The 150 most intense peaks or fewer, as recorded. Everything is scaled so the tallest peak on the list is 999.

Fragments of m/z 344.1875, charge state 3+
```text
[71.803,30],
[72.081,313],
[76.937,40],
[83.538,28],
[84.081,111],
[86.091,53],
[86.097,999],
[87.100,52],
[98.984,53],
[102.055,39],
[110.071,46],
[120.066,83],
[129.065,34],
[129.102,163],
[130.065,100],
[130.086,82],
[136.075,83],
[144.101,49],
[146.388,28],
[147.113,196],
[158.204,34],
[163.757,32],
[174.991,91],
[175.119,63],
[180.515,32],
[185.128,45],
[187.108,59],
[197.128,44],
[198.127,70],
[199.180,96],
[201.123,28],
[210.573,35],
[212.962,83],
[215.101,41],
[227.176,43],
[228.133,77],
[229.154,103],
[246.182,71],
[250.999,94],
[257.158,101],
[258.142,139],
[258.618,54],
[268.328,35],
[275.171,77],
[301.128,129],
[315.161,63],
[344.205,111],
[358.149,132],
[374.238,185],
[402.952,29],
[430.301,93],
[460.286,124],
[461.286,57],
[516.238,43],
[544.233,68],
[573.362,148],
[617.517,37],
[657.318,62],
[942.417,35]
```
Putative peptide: YHGWIVQK
ID confidence: almost certain
Modified residues: none
Molecular formula: C50H71N13O11
Calculated mass: 1029.5396 Da
Matched intensity: 56%
Cleavages seen: 6 of 7
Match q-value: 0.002
Species: Bos taurus
Residues the ladder does not order: Y1-H2
Peaks accounted for:
  72.081 immonium V
  84.081 immonium K-17
  86.097 immonium L/I
  87.100 immonium L/I M+1
  110.071 immonium H
  129.102 y1-18
  130.086 y1-17
  136.075 immonium Y
  147.113 y1
  228.133 internal VQ
  257.158 y2-18
  258.142 y2-17
  275.171 y2
  301.128 b2
  358.149 b3
  374.238 y3
  516.238 a4
  544.233 b4
  657.318 b5

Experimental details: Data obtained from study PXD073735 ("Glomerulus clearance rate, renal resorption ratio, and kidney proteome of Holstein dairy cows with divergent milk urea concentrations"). The biological material was derived from Bos taurus. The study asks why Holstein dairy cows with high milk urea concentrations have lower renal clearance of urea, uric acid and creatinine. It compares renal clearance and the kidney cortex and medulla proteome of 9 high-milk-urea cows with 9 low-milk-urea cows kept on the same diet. Conditions of this sample: strain: German Holstein; material: kidney cortex and medulla; medium: total mixed ration, 15% crude protein. Digestion protease: trypsin. Analysis was carried out on Q Exactive HF.